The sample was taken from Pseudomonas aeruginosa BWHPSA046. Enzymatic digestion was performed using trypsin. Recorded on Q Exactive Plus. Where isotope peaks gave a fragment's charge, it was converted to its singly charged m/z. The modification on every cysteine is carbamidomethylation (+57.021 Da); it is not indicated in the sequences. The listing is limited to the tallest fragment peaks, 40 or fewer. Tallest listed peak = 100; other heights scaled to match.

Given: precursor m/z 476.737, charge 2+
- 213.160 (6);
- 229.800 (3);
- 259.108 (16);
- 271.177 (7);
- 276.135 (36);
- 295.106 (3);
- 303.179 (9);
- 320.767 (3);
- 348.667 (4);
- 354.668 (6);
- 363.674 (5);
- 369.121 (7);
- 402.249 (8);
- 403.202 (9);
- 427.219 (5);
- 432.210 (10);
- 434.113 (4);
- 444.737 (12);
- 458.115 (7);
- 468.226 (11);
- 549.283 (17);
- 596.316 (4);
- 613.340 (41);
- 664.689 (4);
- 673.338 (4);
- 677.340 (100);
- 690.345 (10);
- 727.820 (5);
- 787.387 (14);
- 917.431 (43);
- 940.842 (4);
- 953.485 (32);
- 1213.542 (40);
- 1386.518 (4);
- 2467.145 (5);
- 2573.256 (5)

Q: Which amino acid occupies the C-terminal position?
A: Residue: arginine (R).

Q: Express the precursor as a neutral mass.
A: (m/z − 1.00728) × 2 = 951.459 Da.

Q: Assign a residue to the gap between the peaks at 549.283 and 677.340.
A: The interval measures 128.057 and matches glutamine (Q), residue mass 128.059.

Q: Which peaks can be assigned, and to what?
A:
b2-17 259.108
b2 276.135
y2 303.179
y3 402.249
y6^2 403.202
precursor-64^2 444.737
precursor-17^2 468.226
y4 549.283
y5-64 613.340
y5 677.340

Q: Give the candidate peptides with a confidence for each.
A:
1. FQQM(ox)VQR, firm, 99%

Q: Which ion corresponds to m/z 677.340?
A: m/z: 677.340 | Ion: y5 | Description: the last 5 residues (QMVQR), charge 1+